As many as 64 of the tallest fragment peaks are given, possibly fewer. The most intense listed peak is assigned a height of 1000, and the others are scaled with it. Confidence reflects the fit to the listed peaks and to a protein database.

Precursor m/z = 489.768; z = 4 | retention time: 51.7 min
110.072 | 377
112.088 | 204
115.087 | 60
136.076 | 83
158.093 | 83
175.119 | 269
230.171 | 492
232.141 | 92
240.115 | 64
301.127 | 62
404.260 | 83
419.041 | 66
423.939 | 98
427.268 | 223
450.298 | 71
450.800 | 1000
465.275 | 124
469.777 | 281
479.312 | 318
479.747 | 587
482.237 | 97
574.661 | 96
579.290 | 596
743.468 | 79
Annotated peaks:
| m/z | ion |
|---|---|
| 175.119 | y1 +R |
| 232.141 | y2 +G |
| 482.237 | y4 +SY |
| 579.290 | y5 +P |
| 450.800 | b4^2 |
| 479.312 | b5^2 +G |
| 404.260 | b7^3 +PR |
| 158.093 | y1-17 |
| 479.747 | y9-98^2 |
| 465.275 | p-98^4 |
| 112.088 | Imm-R-17 |
| 136.076 | Imm-Y |
| 230.171 | cleaved tag |
Match: (+229.16)-VK(+229.16)VDGPRS(+79.97)PSYGR
Probability: 0.99
Molecular formula: C77[13C]8H141N22[15N]2O26P
Monoisotopic mass: 1955.0396 Da
Intensity explained: 73%
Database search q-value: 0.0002
Protein match: Serine/arginine-rich splicing factor 1 (Srsf1, Q6PDM2)
Stretches of unproven order: V1-D4, P6-R7, S10-Y11

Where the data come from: This sample is of Mus musculus origin. Recorded for this sample: method: TMT labelled, phosphopeptide enrichment, LC-MS/MS. Digestion protease: trypsin. Fragmented using HCD.